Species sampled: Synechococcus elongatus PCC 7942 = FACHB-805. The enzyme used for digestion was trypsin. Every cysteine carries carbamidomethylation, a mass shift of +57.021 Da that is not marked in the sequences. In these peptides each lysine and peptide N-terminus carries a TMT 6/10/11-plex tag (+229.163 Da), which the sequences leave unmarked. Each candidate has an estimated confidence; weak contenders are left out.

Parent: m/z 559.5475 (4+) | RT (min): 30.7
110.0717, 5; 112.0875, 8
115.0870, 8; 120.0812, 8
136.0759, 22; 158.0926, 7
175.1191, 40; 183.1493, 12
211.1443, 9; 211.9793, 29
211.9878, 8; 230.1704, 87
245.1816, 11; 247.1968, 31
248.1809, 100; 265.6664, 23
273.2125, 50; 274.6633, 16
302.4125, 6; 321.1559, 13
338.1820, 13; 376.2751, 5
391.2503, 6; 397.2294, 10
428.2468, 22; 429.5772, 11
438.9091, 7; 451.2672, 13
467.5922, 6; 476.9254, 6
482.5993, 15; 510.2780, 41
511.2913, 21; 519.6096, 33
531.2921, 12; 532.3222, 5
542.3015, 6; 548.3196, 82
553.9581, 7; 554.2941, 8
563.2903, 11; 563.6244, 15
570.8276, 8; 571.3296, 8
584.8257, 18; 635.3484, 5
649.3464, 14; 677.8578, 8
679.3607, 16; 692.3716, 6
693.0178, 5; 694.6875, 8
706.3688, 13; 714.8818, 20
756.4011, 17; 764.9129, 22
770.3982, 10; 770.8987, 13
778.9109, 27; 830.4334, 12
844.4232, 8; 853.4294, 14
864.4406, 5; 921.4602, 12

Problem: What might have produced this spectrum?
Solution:
1. SGRPTRPGFEGGQMPLYR [99%]

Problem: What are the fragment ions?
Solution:
ion	m/z
immonium R-NH3	112.0875
immonium F	120.0812
immonium Y	136.0759
y1-NH3	158.0926
y1	175.1191
internal PL-CO	183.1493
internal PL	211.1443
whole tag	230.1704
b3++	265.6664
y4++	274.6633
y2-NH3	321.1559
y2	338.1820
b10+++	438.9091
y3	451.2672
b12+++	476.9254
b8-NH3++	511.2913
b13+++	519.6096
y4-NH3	531.2921
y4	548.3196
b14+++	563.2903
b14+++ M+1	563.6244
b9-NH3++	584.8257
b10-NH3++	649.3464
b11-NH3++	677.8578
y5	679.3607
b12-NH3++	706.3688
b12++	714.8818
b13-NH3++	770.3982
b13-NH3++ M+1	770.8987
b13++	778.9109
b14++	844.4232
y15++	853.4294
y7	864.4406
y8	921.4602

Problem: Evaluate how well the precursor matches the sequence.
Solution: The calculated value is m/z 559.5468, and the resulting error is +1.2 ppm.